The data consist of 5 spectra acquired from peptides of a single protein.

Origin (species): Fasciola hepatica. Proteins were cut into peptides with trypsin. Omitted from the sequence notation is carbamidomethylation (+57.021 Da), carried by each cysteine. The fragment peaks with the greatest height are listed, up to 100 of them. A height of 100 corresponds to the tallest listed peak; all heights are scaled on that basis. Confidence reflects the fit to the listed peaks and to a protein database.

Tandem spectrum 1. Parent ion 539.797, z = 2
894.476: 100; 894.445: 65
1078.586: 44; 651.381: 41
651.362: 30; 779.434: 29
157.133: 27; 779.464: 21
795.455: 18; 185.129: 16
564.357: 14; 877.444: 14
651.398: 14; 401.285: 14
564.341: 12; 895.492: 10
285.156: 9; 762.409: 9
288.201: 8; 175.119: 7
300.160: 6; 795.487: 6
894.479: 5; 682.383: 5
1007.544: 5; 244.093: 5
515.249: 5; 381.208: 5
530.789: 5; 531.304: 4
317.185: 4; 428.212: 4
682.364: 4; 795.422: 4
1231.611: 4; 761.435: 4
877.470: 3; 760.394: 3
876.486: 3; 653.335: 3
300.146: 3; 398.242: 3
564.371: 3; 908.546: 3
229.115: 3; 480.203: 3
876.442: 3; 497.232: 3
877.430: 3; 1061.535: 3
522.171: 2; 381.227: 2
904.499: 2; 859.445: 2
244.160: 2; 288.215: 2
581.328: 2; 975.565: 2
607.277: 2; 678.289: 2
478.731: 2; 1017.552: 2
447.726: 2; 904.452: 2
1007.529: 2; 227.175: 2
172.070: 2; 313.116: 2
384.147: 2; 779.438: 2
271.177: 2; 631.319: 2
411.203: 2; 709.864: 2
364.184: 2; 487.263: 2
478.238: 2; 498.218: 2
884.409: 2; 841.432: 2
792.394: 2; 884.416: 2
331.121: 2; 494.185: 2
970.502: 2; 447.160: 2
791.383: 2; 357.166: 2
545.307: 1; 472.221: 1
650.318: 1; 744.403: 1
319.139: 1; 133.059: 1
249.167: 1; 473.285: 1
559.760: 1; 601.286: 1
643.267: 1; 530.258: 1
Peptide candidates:
  ALDQSYLIR 0.99
Annotated peaks: {"a2": 157.133, "y1": 175.119, "b2": 185.129, "LI internal": 227.175, "DQ internal": 244.093, "y2-NH3": 271.177, "y2": 288.201, "b3": 300.160, "y5-H2O^2": 317.185, "SYL internal": 364.184, "y3": 401.285, "b4": 428.212, "DQSY internal": 494.185, "b5-H2O": 497.232, "b5-NH3": 498.218, "b5": 515.249, "prec-H2O^2": 530.789, "y4": 564.357, "y5": 651.381, "y6-H2O": 761.435, "y6-NH3": 762.409, "y6": 779.438, "b7": 791.383, "y7-H2O": 876.442, "y7-NH3": 877.444, "y7": 894.476, "y8": 1007.544, "prec": 1078.586}

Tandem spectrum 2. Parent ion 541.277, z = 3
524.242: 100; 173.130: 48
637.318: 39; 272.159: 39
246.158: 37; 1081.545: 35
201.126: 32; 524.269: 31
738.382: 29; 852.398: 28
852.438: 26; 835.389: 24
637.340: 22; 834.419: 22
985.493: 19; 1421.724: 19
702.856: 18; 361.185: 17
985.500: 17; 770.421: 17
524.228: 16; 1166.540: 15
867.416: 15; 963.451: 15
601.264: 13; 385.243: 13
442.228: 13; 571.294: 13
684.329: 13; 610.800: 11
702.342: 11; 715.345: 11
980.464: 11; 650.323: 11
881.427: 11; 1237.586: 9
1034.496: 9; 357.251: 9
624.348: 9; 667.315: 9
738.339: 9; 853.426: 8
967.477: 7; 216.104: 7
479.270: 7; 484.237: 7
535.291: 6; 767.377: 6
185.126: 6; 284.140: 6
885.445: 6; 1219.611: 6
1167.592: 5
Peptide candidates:
  SLALADAQNTIYDAR 0.99
Annotated peaks: {"a2": 173.130, "b2": 201.126, "y2": 246.158, "b3": 272.159, "a4": 357.251, "y3": 361.185, "b4": 385.243, "y4": 524.242, "y5": 637.340, "y12-NH3^2": 667.315, "y13-H2O^2": 702.342, "y6": 738.382, "y7-H2O": 834.419, "y7-NH3": 835.389, "b9-NH3": 867.416, "y8-NH3": 963.451, "b10-H2O": 967.477, "y8": 980.464, "b10": 985.493, "y9-NH3": 1034.496, "b11-NH3": 1081.545, "y10": 1166.540, "y11": 1237.586, "y13": 1421.724}

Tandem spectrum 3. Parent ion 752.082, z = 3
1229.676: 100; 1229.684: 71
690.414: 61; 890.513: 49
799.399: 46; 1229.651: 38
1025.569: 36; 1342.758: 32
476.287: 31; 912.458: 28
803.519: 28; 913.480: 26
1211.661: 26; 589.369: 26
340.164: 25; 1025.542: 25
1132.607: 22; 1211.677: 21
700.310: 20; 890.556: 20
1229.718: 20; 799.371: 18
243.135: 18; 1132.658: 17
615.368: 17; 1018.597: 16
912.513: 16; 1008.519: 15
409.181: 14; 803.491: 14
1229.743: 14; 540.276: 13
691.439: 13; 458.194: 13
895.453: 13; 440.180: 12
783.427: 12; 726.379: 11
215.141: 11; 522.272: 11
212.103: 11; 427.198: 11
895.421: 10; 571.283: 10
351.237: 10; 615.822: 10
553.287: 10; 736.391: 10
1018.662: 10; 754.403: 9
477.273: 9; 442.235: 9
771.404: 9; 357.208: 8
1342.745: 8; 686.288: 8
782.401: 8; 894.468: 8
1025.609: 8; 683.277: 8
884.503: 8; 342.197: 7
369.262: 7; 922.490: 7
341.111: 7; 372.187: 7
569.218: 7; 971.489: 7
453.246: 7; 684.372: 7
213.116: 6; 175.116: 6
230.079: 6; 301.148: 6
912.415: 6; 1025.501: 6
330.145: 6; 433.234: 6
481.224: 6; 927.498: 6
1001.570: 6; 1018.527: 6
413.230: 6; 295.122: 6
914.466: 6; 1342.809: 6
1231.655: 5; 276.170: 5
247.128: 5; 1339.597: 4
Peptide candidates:
  IEVENDVLLPNQSITLSLTR 0.99
Annotated peaks: {"y1": 175.116, "a2": 215.141, "b2": 243.135, "y2": 276.170, "b3": 342.197, "y4": 476.287, "PNQSI internal": 540.276, "y5": 589.369, "b6-NH3": 683.277, "y6": 690.414, "b6": 700.310, "b7": 799.371, "y7": 803.491, "y8": 890.513, "b8-H2O": 894.468, "b8-NH3": 895.453, "b8": 912.458, "y9-NH3": 1001.570, "b9-NH3": 1008.519, "y9": 1018.597, "b9": 1025.542, "y10": 1132.607, "y11-H2O": 1211.677, "y11": 1229.684, "y12": 1342.758}

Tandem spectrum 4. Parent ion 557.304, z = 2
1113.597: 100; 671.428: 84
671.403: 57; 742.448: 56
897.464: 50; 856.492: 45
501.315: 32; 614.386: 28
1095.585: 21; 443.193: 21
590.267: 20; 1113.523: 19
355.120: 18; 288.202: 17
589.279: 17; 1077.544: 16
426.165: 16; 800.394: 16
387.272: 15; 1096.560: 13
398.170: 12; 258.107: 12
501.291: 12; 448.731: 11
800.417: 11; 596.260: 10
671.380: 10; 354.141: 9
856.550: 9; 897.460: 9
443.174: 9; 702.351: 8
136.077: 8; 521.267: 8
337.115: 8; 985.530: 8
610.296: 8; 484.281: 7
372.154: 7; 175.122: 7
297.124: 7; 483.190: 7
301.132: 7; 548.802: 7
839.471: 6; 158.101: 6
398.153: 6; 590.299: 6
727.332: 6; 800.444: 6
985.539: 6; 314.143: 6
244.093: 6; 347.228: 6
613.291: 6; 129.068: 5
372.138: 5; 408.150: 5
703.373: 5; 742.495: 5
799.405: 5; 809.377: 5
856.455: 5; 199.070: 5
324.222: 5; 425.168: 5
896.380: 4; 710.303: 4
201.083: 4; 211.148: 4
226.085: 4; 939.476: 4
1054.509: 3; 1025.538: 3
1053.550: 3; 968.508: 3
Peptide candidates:
  AGENAGLNVLR 0.99
Annotated peaks: {"b2": 129.068, "y1": 175.122, "EN internal": 244.093, "b3": 258.107, "y2": 288.202, "b4-H2O": 354.141, "b4-NH3": 355.120, "b4": 372.154, "y3": 387.272, "b5-NH3": 426.165, "b5": 443.193, "b6-NH3": 483.190, "y4-NH3": 484.281, "y4": 501.315, "prec-NH3^2": 548.802, "b7-NH3": 596.260, "b7": 613.291, "y6": 671.428, "b8-NH3": 710.303, "b8": 727.332, "y7": 742.448, "b9-NH3": 809.377, "y8-NH3": 839.471, "y8": 856.492, "b10": 939.476, "y9-NH3": 968.508, "y9": 985.539, "y10-NH3": 1025.538, "prec": 1113.597}

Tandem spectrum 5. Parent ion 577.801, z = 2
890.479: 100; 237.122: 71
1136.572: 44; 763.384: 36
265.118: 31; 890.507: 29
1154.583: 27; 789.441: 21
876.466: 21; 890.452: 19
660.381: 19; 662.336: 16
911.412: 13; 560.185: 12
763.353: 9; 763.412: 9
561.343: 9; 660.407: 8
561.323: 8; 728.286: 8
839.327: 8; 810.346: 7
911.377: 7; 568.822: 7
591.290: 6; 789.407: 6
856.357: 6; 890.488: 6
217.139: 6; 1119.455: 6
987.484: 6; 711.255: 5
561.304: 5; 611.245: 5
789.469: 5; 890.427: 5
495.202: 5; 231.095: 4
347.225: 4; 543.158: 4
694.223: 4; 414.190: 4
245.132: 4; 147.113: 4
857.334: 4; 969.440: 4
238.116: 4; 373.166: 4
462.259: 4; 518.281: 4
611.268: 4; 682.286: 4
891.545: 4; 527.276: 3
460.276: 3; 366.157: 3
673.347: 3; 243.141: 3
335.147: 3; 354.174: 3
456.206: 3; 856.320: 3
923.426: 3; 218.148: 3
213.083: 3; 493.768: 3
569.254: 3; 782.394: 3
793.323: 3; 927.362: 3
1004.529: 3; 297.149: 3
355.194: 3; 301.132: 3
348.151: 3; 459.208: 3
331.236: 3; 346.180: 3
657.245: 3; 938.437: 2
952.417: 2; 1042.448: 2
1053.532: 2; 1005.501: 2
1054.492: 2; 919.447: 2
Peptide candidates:
  TYTEVTELAK 0.99
Annotated peaks: {"y1": 147.113, "y2": 218.148, "a2": 237.122, "b2": 265.118, "y3": 331.236, "b3-H2O": 348.151, "EVTE internal": 459.208, "y4": 460.276, "b4": 495.202, "y9-H2O^2": 518.281, "y9^2": 527.276, "y5": 561.323, "y6": 660.381, "y7": 789.441, "y8": 890.479, "b8-H2O": 919.447, "y9": 1053.532}

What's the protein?
Heat shock protein kDa (D915_009023, A0A2H1BWW3).

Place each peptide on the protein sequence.
SLALADAQNTIYDAR (57-71), TYTEVTELAK (77-86), AGENAGLNVLR (162-172), IEVENDVLLPNQSITLSLTR (283-302), ALDQSYLIR (530-538).

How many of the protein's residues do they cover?
That is 65 of 618 residues, so 11%.